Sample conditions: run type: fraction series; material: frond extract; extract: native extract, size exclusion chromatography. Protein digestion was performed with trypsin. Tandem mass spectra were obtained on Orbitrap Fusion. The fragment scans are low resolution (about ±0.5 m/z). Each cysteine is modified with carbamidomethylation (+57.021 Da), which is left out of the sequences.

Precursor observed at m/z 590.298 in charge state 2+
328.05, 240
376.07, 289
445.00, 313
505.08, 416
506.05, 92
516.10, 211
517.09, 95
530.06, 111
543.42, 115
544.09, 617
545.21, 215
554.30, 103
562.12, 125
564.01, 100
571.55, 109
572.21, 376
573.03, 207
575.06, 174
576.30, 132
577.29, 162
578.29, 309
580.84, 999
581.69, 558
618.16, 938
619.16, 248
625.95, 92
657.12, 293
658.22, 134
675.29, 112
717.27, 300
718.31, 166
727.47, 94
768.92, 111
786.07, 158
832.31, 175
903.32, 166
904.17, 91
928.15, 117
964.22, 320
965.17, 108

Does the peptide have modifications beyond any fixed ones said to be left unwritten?
No, none to report.

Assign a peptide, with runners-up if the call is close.
EFADVLEAASK - 99%

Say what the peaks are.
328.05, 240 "n/a"
376.07, 289 "y4+"
445.00, 313 "b4-H2O+"
505.08, 416 "y5+"
506.05, 92 "y5+ M+1"
516.10, 211 "n/a"
517.09, 95 "n/a"
530.06, 111 "n/a"
543.42, 115 "n/a"
544.09, 617 "b5-H2O+"
545.21, 215 "b5-H2O+ M+1"
554.30, 103 "n/a"
562.12, 125 "b5+"
564.01, 100 "n/a"
571.55, 109 "n/a"
572.21, 376 "n/a"
573.03, 207 "n/a"
575.06, 174 "n/a"
576.30, 132 "n/a"
577.29, 162 "n/a"
578.29, 309 "n/a"
580.84, 999 "prec-H2O++"
581.69, 558 "n/a"
618.16, 938 "y6+"
619.16, 248 "y6+ M+1"
625.95, 92 "n/a"
657.12, 293 "b6-H2O+"
658.22, 134 "b6-H2O+ M+1"
675.29, 112 "b6+"
717.27, 300 "y7+"
718.31, 166 "y7+ M+1"
727.47, 94 "n/a"
768.92, 111 "n/a"
786.07, 158 "n/a"
832.31, 175 "y8+"
903.32, 166 "y9+"
904.17, 91 "y9+ M+1"
928.15, 117 "n/a"
964.22, 320 "n/a"
965.17, 108 "n/a"

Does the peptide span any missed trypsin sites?
No site was missed.